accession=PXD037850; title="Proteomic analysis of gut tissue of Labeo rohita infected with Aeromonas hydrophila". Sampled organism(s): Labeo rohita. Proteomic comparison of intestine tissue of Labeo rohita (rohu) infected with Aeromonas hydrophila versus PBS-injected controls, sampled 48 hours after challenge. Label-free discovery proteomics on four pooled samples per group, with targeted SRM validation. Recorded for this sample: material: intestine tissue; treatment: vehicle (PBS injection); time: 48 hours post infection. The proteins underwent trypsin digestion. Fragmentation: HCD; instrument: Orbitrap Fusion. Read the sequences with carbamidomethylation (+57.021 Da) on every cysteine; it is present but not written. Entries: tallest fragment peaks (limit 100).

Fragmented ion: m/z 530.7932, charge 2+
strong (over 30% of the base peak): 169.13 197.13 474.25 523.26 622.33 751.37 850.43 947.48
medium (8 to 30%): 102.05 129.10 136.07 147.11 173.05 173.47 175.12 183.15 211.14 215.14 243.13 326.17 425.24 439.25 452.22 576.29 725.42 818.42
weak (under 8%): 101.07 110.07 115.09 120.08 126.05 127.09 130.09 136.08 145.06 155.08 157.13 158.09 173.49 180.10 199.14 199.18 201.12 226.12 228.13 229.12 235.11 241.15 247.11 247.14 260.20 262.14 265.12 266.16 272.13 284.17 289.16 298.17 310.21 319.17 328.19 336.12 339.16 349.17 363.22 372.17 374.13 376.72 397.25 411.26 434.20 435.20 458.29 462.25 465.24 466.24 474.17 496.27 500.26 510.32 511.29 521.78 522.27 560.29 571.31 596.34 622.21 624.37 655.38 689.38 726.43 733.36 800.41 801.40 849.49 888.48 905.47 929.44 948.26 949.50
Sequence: LPVEVAYNR (secure, 99%)
Mods: none
Elemental formula: C48H77N13O14
Theoretical neutral mass: 1059.5713 Da
Error: +0.5 ppm
Cleavages seen: 8 of 8
Observed mass: 1059.572 Da
Peak identities: 175.12 (y(1)), 289.16 (y(2)), 452.22 (y(3)), 523.26 (y(4)), 622.33 (y(5)), 751.37 (y(6)), 850.43 (y(7)), 474.25 (y(8)++), 211.14 (b(2)), 310.21 (b(3)), 439.25 (b(4)), 158.09 (y(1)-NH3), 272.13 (y(2)-NH3), 435.20 (y(3)-NH3), 733.36 (y(6)-H2O), 465.24 (y(8)-H2O++), 183.15 (a(2)), 411.26 (a(4)), 521.78 (precursor-H2O++), 169.13 (PV-CO internal), 197.13 (PV internal), 201.12 (VE-CO internal), 229.12 (VE internal), 235.11 (AY internal), 326.17 (PVE internal), 102.05 (E immonium), 136.07 (Y immonium)